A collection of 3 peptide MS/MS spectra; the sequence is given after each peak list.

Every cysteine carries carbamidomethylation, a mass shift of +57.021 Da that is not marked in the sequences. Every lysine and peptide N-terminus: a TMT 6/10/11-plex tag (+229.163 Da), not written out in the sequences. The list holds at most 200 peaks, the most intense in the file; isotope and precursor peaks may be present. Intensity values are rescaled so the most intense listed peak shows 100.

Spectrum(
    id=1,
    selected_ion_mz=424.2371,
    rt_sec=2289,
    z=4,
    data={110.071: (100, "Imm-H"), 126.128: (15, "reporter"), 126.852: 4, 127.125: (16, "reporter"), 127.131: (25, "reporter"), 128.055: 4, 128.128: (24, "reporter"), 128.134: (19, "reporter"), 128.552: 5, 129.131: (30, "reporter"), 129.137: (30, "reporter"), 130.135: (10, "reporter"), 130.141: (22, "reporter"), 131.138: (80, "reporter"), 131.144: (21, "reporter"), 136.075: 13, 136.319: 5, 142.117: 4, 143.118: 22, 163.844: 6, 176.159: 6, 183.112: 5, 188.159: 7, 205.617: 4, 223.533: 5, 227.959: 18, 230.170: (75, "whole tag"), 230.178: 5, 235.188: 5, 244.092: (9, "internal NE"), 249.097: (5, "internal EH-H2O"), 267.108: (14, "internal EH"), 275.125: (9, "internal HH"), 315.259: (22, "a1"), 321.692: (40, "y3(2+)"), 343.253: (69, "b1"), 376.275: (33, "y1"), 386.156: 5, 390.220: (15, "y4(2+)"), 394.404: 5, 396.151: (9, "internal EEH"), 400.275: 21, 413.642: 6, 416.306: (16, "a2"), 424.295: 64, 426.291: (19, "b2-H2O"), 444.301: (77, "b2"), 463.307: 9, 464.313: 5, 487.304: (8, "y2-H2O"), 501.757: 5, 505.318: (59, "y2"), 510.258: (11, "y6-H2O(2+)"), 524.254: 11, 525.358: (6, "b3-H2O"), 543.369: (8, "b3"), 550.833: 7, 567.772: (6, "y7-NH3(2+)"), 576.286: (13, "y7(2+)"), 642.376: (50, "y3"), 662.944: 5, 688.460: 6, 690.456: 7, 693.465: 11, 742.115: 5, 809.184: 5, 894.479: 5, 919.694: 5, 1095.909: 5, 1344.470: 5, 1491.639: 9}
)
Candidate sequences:
* LTVNEEHHEK, 99%
Formula: C68[13C]8H122N18[15N]2O23; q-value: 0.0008; Neutral mass: 1692.919 Da

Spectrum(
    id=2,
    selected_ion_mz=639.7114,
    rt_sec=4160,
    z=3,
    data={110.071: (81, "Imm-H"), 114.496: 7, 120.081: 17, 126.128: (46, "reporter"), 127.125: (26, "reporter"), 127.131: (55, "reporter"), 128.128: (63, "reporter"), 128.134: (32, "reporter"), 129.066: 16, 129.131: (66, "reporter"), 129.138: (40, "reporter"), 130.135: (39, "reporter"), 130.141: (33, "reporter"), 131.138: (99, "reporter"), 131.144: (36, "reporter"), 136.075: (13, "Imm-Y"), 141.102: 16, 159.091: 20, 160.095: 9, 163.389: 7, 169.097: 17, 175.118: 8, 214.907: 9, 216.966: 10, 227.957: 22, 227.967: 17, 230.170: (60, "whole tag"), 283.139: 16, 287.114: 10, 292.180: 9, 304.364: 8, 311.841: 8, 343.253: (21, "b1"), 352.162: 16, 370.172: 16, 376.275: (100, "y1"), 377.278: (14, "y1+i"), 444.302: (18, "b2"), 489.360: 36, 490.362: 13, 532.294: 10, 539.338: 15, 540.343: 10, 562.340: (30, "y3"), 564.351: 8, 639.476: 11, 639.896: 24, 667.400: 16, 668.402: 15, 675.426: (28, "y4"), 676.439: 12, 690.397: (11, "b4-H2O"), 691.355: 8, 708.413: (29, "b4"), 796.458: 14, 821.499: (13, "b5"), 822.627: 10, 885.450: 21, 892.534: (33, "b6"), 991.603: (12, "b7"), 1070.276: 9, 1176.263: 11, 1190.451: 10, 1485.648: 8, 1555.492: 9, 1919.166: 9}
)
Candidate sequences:
* LTYTLAVNHLADK, 99%
Formula: C82[13C]8H147N19[15N]2O24; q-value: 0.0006; Neutral mass: 1916.112 Da

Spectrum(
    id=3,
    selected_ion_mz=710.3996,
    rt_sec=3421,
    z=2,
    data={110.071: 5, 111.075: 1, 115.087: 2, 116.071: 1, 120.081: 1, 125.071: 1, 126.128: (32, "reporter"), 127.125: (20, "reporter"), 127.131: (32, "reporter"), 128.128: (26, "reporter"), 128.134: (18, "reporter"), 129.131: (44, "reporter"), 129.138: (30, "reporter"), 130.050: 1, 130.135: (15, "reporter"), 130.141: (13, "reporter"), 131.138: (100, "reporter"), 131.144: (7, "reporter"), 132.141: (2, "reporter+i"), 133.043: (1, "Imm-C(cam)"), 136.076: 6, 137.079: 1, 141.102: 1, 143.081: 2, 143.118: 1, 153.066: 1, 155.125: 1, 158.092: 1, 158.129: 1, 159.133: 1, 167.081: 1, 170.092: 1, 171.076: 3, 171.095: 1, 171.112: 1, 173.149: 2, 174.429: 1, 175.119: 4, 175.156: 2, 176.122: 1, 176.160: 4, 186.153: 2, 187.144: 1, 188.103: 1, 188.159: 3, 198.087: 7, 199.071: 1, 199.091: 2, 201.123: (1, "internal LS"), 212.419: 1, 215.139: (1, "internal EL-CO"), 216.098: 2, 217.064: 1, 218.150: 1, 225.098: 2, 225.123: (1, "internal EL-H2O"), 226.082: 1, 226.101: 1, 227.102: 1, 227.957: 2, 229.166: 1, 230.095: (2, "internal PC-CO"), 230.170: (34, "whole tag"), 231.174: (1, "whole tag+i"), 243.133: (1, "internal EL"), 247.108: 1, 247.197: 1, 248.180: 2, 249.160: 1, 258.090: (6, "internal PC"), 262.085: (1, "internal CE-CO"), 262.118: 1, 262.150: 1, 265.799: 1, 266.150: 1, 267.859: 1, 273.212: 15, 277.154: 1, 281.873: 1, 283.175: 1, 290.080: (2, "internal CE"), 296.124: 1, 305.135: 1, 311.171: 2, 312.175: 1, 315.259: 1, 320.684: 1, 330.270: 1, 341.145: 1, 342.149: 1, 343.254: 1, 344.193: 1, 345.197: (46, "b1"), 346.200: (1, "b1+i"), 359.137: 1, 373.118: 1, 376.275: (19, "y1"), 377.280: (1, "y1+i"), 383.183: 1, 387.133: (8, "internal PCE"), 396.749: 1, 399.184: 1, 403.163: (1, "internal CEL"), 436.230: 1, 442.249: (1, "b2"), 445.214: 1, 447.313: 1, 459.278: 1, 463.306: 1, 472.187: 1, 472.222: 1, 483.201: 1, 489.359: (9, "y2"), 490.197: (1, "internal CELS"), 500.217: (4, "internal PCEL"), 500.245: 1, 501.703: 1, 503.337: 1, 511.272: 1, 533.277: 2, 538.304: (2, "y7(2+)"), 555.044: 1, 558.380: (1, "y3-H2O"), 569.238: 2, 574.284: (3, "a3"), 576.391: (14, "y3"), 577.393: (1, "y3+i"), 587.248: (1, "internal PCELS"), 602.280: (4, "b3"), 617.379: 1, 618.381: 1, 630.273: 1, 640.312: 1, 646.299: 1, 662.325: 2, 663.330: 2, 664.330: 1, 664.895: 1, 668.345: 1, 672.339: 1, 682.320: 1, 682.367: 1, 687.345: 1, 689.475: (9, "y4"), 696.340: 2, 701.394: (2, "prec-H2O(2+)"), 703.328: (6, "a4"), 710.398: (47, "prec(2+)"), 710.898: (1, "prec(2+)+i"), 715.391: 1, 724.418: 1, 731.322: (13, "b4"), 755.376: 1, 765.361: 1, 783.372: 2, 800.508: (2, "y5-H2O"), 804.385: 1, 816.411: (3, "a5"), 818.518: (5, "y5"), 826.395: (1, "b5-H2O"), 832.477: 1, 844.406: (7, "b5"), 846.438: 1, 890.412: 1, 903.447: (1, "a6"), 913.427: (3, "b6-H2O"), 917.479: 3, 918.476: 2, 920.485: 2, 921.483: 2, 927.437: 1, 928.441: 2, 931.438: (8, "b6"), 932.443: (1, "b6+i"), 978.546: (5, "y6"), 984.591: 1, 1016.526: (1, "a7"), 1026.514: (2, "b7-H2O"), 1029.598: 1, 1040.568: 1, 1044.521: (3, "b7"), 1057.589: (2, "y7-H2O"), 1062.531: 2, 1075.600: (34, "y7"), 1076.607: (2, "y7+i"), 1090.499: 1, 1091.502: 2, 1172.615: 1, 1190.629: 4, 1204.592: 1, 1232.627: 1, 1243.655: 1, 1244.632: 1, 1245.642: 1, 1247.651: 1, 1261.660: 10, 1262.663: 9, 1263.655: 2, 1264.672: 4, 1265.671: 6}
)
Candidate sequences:
* DPCELSLK, 99%
Formula: C56[13C]8H108N12[15N]2O19S; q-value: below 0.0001; Neutral mass: 1418.785 Da

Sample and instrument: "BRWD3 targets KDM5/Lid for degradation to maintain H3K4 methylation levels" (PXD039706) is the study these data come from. Sample source (organism): Drosophila melanogaster. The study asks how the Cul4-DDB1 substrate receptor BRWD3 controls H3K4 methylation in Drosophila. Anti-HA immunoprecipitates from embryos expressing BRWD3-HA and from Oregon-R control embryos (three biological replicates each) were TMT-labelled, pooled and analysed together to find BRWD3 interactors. The sample: material: embryos; time: 18-24 h after egg laying; extract: anti-HA immunoprecipitation; mixed conditions: BRWD3-HA IP and Oregon-R control IP, 3 replicates each. The protease used was trypsin. Mass spectrometer Orbitrap Fusion, fragmentation HCD.